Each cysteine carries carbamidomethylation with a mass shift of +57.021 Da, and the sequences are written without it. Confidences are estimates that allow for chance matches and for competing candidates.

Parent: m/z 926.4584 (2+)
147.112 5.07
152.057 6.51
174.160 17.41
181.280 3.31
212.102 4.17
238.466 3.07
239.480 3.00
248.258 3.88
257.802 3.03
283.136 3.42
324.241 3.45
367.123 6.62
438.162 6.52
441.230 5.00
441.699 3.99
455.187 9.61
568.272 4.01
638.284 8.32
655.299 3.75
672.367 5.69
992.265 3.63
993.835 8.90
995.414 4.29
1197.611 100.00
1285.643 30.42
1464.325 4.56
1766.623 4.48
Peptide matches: none found
Neutral mass: 1850.902 Da

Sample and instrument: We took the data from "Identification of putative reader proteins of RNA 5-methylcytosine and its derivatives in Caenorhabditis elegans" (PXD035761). organism=Caenorhabditis elegans. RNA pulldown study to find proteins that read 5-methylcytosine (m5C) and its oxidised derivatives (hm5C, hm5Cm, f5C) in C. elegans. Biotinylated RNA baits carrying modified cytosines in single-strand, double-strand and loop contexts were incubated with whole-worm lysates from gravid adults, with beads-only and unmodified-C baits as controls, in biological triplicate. Protease: trypsin. Mass spectrometer used: Q Exactive. Charge deconvolution was applied to those fragments whose charge was readable.